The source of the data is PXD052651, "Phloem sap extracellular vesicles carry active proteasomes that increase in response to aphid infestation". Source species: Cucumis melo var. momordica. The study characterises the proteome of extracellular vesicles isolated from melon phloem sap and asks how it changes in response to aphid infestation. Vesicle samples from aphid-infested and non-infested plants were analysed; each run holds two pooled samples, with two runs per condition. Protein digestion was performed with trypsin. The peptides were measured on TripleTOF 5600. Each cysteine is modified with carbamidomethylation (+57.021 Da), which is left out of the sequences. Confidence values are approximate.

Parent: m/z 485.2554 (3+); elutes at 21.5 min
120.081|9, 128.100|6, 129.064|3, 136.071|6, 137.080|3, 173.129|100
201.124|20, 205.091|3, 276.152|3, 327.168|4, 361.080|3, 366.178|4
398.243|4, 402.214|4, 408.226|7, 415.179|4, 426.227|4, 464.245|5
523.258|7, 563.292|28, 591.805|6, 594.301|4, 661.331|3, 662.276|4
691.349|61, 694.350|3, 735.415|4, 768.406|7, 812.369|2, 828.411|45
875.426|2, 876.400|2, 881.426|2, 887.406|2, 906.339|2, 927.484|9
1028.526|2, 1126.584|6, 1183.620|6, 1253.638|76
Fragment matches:
120.081,imm(F)
129.064,internal AG
173.129,a2
201.124,b2
327.168,internal AGPT
408.226,b5-H2O
426.227,b5
464.245,y9++
523.258,y5
563.292,y11++
591.805,y12++
594.301,y6
691.349,y7
828.411,y8
927.484,y9
1028.526,y10
1253.638,y13
Interpretation: TVAGPTVHPAGSFGR (confident, 99%)
PTMs: none; Molecular formula: C64H100N20O19; Theoretical neutral mass: 1452.7474 Da; Intensity explained: 83%; Cleavages seen: 9 of 14; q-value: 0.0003; Protein: NPL4-like protein 1 isoform X2 (E5676_scaffold376G00130, A0A5D3C1U9); Position in protein: 91-105; Precursor neutral mass: 1452.744 Da; Stretches of unproven order: T1-V2, G11-R15